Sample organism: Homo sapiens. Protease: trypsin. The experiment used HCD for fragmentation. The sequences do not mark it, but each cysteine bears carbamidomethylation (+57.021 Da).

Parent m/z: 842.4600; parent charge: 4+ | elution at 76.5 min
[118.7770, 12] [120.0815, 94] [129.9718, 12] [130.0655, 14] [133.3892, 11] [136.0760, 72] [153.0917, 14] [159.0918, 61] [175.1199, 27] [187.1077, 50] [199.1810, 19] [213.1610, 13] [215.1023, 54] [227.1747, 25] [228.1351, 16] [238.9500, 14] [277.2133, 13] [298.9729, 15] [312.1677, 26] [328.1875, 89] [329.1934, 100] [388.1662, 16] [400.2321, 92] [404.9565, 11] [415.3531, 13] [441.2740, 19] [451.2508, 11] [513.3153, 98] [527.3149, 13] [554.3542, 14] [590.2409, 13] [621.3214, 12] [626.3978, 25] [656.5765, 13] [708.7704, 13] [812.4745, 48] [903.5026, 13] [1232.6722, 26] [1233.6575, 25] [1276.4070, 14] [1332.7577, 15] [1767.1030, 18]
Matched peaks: 175.1199 y1, 329.1934 y3, 400.2321 y4, 513.3153 y5, 626.3978 y6, 812.4745 y7, 1232.6722 y10, 215.1023 b2, 328.1875 b3, 441.2740 b4, 554.3542 b5, 312.1677 y3-NH3, 187.1077 a2, 199.1810 internal IL-CO, 213.1610 internal VI, 227.1747 internal IL, 228.1351 internal VQ, 120.0815 immonium F, 136.0760 immonium Y, 159.0918 immonium W
Top hit: DVILLTAIVQVLSCFSLYVWSFWLLAPGR, 90%
Formula: C163H248N36O39S
Calculated mass: 3365.8250 Da
Precursor error: -4.2 ppm
Intensity explained: 76%
Backbone bonds with an ion: 11 of 28
Source protein: Transmembrane protein 208 (TMEM208, Q9BTX3)
Protein positions: 104-132
Measured neutral mass: 3365.811 Da